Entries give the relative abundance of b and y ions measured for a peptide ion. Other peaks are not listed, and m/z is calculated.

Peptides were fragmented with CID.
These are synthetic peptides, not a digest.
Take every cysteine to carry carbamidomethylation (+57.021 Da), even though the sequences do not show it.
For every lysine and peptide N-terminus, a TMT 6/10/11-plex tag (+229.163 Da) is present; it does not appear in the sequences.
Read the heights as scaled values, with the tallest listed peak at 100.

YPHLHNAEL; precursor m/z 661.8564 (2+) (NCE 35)
(393.234 8.0) (b1+),
(417.217 1.0) (y7++),
(439.248 9.0) (b5++),
(446.225 4.0) (y4+),
(490.286 1.0) (b2+),
(496.269 40.0) (b6++),
(531.788 54.0) (b7++),
(583.283 17.0) (y5+),
(596.309 100.0) (b8++),
(627.345 13.0) (b3+),
(696.367 4.0) (y6+),
(740.429 22.0) (b4+),
(877.488 11.0) (b5+),
(930.479 7.0) (y8+)

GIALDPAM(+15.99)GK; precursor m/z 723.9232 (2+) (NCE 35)
(287.192 3.0) (b1+),
(376.276 1.0) (y1+),
(400.276 6.0) (b2+),
(433.297 3.0) (y2+),
(471.313 7.0) (b3+),
(580.333 1.0) (y3+),
(584.397 8.0) (b4+),
(699.424 100.0) (b5+),
(748.422 45.0) (y5+),
(863.449 4.0) (y6+),
(867.514 2.0) (b7+),
(976.534 2.0) (y7+),
(1014.549 1.0) (b8+),
(1047.571 4.0) (y8+)

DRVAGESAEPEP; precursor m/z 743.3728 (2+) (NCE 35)
(245.113 22.2) (y2+),
(342.166 22.2) (y3+),
(345.197 7.4) (b1+),
(429.238 3.7) (b6++),
(472.754 7.4) (b7++),
(508.272 7.4) (b8++),
(571.278 7.4) (y11++),
(572.793 22.2) (b9++),
(621.320 100.0) (b10++),
(629.278 11.1) (y6+),
(671.404 14.8) (b4+),
(685.841 25.9) (b11++),
(728.425 7.4) (b5+),
(857.468 14.8) (b6+),
(886.379 11.1) (y9+),
(1015.537 18.5) (b8+),
(1141.548 7.4) (y11+),
(1144.580 44.4) (b9+),
(1241.632 18.5) (b10+)

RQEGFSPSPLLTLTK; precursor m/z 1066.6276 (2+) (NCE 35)
(376.276 30.4) (y1+),
(386.271 10.9) (b1+),
(477.323 43.5) (y2+),
(507.842 2.2) (y7++),
(514.330 16.3) (b2+),
(559.793 3.3) (b8++),
(590.407 32.6) (y3+),
(599.884 2.2) (y9++),
(643.372 56.5) (b3+),
(664.862 14.1) (b10++),
(691.455 45.7) (y4+),
(700.394 5.4) (b4+),
(721.404 10.9) (b11++),
(771.927 21.7) (b12++),
(804.539 32.6) (y5+),
(809.966 5.4) (y13++),
(828.470 13.0) (b13++),
(847.462 21.7) (b5+),
(878.993 20.7) (b14++),
(917.623 30.4) (y6+),
(934.494 37.0) (b6+),
(1014.676 67.4) (y7+),
(1031.547 34.8) (b7+),
(1101.708 18.5) (y8+),
(1118.579 28.3) (b8+),
(1198.761 51.1) (y9+),
(1215.632 16.3) (b9+),
(1285.793 31.5) (y10+),
(1328.716 20.7) (b10+),
(1432.861 7.6) (y11+),
(1441.800 38.0) (b11+),
(1489.883 100.0) (y12+),
(1542.848 26.1) (b12+),
(1618.925 7.6) (y13+),
(1655.932 27.2) (b13+),
(1746.984 14.1) (y14+),
(1756.979 35.9) (b14+)